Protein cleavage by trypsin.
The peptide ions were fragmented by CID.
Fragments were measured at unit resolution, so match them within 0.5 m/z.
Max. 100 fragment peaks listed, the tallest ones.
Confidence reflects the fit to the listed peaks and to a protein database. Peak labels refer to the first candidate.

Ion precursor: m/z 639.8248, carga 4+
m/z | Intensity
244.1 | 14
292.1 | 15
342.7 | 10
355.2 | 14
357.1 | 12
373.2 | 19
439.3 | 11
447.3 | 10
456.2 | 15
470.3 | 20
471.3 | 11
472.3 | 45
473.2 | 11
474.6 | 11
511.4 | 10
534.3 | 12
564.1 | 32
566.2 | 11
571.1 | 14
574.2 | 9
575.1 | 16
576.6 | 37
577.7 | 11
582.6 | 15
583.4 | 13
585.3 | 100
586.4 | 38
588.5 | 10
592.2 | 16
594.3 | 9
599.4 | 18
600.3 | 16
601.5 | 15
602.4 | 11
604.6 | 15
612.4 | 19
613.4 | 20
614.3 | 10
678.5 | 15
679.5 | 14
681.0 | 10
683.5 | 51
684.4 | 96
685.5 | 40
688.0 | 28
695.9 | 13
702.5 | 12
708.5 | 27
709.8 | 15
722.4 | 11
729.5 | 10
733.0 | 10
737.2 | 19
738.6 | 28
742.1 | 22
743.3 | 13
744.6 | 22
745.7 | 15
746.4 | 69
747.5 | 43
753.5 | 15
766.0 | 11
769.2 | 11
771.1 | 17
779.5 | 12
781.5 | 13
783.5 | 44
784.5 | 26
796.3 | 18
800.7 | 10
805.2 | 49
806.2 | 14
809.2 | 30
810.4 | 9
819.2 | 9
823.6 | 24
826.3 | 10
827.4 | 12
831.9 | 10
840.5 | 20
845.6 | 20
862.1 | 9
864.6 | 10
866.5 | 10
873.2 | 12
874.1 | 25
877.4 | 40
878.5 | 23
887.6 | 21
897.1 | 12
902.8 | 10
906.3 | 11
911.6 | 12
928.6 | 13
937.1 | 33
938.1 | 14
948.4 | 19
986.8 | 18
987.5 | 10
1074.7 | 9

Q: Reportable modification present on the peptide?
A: None.

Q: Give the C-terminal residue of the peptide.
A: K, that is, lysine.

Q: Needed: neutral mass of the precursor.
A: 2555.270 Da. Working: subtract the proton mass 1.00728 from the m/z, then multiply by 4.

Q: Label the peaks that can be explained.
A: 244.1 [y2], 373.2 [y3], 472.3 [y4], 585.3 [y5], 684.4 [y6], 783.5 [y7], 911.6 [y8], 683.5 [y11(2+)], 805.2 [y13(2+)], 840.5 [y14(2+)], 357.1 [b3], 470.3 [b4], 746.4 [b6], 877.4 [b7], 948.4 [b8], 887.6 [b14(2+)], 937.1 [b15(2+)], 355.2 [y3-H2O], 473.2 [y4 isotope], 586.4 [y5 isotope], 685.5 [y6 isotope], 784.5 [y7 isotope], 878.5 [b7 isotope]

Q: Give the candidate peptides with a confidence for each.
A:
* LDQLFEMADQYQYQVVLVEPK 0.99

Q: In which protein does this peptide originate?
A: 2',3'-cyclic-nucleotide 3'-phosphodiesterase (Cnp, P16330, Mus musculus), residues 130 to 150; it is shared, with other genes numbering 1.

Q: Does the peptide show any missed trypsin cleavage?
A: Missed cleavages: none.

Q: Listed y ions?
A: y2, y3, y4, y5, y6, y7, y8, y11, y13 and y14.

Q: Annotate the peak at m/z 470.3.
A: m/z 470.3 is assigned as b4, that is, the first 4 residues (LDQL), charge 1+.